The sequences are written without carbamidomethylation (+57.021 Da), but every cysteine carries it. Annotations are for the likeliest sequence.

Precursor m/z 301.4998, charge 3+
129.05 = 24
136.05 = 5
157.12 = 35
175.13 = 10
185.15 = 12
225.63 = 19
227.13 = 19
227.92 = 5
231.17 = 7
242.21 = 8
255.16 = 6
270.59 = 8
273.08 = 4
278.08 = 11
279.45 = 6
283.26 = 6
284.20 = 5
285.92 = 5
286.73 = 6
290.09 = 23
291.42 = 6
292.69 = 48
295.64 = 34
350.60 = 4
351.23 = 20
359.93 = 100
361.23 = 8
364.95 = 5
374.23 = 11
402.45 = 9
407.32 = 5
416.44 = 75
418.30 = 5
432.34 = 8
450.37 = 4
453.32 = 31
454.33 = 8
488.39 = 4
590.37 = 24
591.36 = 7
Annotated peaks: 175.13: y1, 290.09: y2, 453.32: y3, 227.13: y3++, 590.37: y4, 359.93: y5++, 416.44: y6++, 278.08: y6+++, 185.15: b2, 450.37: b4, 225.63: b4++, 364.95: b6++, 432.34: b4-H2O, 136.05: immonium Y, 454.33: y3 isotope, 591.36: y4 isotope
Candidates: {"ALKHYDR": "confident"}
Modifications: none; Calculated monoisotopic mass: 901.4770 Da; Mass error: +0.6 ppm; Matched intensity: 56%; Backbone bonds with an ion: 6 of 6; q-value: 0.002; Organism: Mus musculus; Observed mass: 901.478 Da; Order taken from the database: none

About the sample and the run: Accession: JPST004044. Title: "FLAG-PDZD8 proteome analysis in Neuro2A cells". Sampled organism(s): Mus musculus. The sample: strain: Neuro2A; material: cells; extract: FLAG immunoprecipitate. Proteolysis was carried out with trypsin. Recorded on LTQ Orbitrap. Fragments were measured at unit resolution, so match them within 0.5 m/z.